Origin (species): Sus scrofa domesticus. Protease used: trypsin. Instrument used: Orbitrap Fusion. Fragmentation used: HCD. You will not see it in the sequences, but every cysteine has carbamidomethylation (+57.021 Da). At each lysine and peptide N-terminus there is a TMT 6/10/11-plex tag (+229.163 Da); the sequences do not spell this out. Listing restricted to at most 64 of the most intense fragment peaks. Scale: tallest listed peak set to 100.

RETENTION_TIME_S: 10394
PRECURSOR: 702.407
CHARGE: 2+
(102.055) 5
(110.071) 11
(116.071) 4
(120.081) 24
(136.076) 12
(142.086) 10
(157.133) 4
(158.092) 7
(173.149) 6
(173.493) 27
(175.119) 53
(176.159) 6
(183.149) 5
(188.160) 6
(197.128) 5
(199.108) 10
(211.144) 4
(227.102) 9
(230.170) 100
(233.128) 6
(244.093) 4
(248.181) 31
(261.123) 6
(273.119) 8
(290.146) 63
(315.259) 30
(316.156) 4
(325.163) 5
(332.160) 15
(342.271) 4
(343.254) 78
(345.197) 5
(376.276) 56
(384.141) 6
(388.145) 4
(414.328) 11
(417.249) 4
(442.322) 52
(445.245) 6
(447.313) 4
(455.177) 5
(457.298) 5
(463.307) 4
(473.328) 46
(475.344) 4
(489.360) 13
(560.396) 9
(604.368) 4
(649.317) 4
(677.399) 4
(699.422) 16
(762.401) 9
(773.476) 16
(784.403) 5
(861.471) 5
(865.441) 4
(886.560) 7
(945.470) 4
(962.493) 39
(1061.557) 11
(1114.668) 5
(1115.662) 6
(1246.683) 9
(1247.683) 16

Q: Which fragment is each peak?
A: 175.119 (y1 +R) | 290.146 (y2 +D) | 865.441 (y7) | 962.493 (y8 +P) | 1061.557 (y9 +V) | 343.254 (b1 +L) | 442.322 (b2 +V) | 773.476 (b5 +PYA) | 886.560 (b6 +L) | 1114.668 (b8 +LD) | 158.092 (y1-NH3) | 273.119 (y2-NH3) | 388.145 (y3-NH3) | 945.470 (y8-NH3) | 315.259 (a1) | 414.328 (a2) | 197.128 (internal VP) | 233.128 (internal PY-CO) | 261.123 (internal PY) | 332.160 (internal PYA) | 445.245 (internal PYAL) | 136.076 (Imm-Y) | 230.170 (intact tag) | 1115.662 (b8 M+1)

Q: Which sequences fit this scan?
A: LVPYALLDDR
Confidence: almost certain

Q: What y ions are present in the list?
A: y1, y2, y7, y8 and y9.

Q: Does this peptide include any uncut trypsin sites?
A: No site was missed.

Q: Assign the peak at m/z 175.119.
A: The signal at m/z 175.119 is annotated y1: the last residue (R), charge 1+.